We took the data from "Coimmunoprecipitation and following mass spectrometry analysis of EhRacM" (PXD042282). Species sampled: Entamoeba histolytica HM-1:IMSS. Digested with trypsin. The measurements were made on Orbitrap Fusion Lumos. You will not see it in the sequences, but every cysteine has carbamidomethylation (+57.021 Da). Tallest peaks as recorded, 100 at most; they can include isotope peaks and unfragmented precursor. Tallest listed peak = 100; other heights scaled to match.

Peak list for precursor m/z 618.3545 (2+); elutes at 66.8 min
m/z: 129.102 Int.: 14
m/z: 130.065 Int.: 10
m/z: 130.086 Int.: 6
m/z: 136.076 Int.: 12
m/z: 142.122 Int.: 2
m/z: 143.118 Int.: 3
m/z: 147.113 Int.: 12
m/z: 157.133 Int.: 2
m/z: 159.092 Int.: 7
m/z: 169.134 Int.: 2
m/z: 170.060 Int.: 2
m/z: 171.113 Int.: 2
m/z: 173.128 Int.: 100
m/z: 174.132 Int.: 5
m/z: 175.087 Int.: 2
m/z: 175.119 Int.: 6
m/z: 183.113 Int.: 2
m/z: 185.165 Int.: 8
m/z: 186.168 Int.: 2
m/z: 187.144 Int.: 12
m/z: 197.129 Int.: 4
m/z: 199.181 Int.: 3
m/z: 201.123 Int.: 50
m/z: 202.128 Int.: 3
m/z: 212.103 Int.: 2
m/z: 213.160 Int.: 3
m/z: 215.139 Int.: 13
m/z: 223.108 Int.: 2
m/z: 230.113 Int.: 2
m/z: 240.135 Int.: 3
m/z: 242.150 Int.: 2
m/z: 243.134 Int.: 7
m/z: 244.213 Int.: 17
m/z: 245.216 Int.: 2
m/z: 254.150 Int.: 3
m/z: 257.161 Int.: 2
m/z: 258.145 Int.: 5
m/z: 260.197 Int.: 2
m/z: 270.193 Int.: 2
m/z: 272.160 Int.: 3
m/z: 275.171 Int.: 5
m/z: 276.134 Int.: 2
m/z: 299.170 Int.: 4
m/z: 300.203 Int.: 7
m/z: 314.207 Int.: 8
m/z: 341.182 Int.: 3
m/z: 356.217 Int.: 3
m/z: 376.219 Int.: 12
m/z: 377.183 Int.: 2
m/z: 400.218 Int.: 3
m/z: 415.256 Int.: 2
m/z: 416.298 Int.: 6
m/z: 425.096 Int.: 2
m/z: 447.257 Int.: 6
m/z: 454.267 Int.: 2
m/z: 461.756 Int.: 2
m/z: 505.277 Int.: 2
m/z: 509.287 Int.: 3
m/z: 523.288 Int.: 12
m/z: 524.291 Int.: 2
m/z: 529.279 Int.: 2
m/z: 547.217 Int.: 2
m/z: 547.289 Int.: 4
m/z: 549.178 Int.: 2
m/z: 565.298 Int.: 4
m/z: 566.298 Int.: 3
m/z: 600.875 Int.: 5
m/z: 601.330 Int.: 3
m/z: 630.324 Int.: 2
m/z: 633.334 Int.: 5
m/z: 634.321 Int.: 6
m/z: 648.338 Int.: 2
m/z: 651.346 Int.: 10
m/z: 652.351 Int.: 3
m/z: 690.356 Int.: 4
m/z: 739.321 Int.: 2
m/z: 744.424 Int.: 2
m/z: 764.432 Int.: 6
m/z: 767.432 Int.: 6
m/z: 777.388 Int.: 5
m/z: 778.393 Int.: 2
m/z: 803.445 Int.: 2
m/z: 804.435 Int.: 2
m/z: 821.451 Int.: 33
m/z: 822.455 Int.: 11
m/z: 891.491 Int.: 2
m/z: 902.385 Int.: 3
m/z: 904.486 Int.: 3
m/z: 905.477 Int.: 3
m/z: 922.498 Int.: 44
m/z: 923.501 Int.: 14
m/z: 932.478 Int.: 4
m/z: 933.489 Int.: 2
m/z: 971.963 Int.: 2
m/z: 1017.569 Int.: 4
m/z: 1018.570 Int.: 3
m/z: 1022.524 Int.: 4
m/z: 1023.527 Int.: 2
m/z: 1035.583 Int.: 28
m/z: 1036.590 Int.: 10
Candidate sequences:
* SILTGLQFTQK (confidence 99%)
Formula: C56H94N14O17
Theoretical neutral mass: 1234.6921 Da
Cleavages seen: 9 of 10
Protein: Non-transporter ABC protein, putative (EHI_175440, C4M3B1)
Measured neutral mass: 1234.694 Da
Order not shown by the fragments: S1-I2
Annotation:
y1-H2O: 129.102
y1-NH3: 130.086
GL-CO internal: 143.118
y1: 147.113
GL internal: 171.113
a2: 173.128
a2 iso1: 174.132
b2-H2O: 183.113
LT-CO internal: 187.144
LT-H2O internal: 197.129
b2: 201.123
b2 iso1: 202.128
TQ-H2O internal: 212.103
LT internal: 215.139
TQ internal: 230.113
LQ internal: 242.150
LTG-H2O internal: 254.150
y2-H2O: 257.161
y2-NH3: 258.145
LTG internal: 272.160
y2: 275.171
QF internal: 276.134
GLQ internal: 299.170
b3: 314.207
y3: 376.219
QFT internal: 377.183
TGLQ internal: 400.218
b4: 415.256
b5-H2O: 454.267
y8++: 461.756
y4-H2O: 505.277
y9-H2O++: 509.287
y4: 523.288
y4 iso1: 524.291
y5-H2O: 633.334
y5-NH3: 634.321
y5: 651.346
y5 iso1: 652.351
y6: 764.432
y7-H2O: 803.445
y7: 821.451
y7 iso1: 822.455
y8-H2O: 904.486
y8-NH3: 905.477
y8: 922.498
y8 iso1: 923.501
y9-H2O: 1017.569
y9-H2O iso1: 1018.570
y9: 1035.583
y9 iso1: 1036.590